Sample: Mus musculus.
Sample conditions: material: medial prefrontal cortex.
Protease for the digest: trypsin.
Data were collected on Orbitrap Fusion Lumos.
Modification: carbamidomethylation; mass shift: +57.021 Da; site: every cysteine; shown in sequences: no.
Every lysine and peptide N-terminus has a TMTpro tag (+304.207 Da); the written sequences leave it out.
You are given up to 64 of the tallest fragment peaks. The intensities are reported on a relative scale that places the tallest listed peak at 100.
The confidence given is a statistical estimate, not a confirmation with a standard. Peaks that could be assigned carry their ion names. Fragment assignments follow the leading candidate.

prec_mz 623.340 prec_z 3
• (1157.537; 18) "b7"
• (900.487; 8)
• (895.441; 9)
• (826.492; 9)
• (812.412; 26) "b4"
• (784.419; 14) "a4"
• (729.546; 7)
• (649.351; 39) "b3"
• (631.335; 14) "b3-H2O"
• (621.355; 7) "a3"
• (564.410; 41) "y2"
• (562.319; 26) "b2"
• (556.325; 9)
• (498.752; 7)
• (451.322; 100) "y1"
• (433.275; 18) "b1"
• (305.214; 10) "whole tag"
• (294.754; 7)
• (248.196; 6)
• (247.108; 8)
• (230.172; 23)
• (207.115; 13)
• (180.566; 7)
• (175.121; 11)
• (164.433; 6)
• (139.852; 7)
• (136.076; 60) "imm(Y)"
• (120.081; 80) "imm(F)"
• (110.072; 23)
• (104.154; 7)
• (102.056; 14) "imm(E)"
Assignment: QESYTEDFIK
Reliability: confident, 99%
Formula: C72[13C]14H132N14[15N]4O27; Share of listed intensity explained: 74%; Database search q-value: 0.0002; Protein: Small ribosomal subunit protein uS9m (Mrps9, Q9D7N3); Protein positions: 66-75; Precursor neutral mass: 1866.998 Da; Residues the ladder does not order: T5-D7